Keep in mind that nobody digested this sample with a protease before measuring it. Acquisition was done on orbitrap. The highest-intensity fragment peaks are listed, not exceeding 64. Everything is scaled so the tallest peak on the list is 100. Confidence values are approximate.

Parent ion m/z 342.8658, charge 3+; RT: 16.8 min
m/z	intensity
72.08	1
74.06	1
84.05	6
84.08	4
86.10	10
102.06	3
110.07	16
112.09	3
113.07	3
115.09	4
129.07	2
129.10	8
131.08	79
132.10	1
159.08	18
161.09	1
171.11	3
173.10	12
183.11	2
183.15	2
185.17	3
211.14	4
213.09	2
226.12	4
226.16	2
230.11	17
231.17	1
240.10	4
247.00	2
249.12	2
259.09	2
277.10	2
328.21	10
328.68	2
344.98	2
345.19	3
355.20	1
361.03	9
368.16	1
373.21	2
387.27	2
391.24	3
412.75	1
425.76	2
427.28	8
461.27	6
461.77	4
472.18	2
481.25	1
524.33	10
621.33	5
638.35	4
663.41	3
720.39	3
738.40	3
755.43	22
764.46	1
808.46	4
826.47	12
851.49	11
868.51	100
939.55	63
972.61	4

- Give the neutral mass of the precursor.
  Neutral mass = 3 × (m/z − 1.00728) = 1025.576 Da.

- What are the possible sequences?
  SASTRHRVL, near certain

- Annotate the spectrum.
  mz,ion
74.06,imm T
86.10,imm L/I
110.07,imm H
112.09,imm R-NH3
131.08,a2
132.10,y1
159.08,b2
231.17,y2
345.19,int. STR
387.27,y3
391.24,y6++
425.76,y7-H2O++
461.27,y8-H2O++
461.77,y8-NH3++
524.33,y4
663.41,y5-NH3
764.46,y6-NH3
851.49,y7-NH3
868.51,y7
939.55,y8

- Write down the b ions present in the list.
  b2.

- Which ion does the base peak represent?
  m/z 868.51 represents y7, namely the last 7 residues (STRHRVL), charge 1+.

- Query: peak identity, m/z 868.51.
  The peak at m/z 868.51 is the ion y7, which here means the last 7 residues (STRHRVL), charge 1+.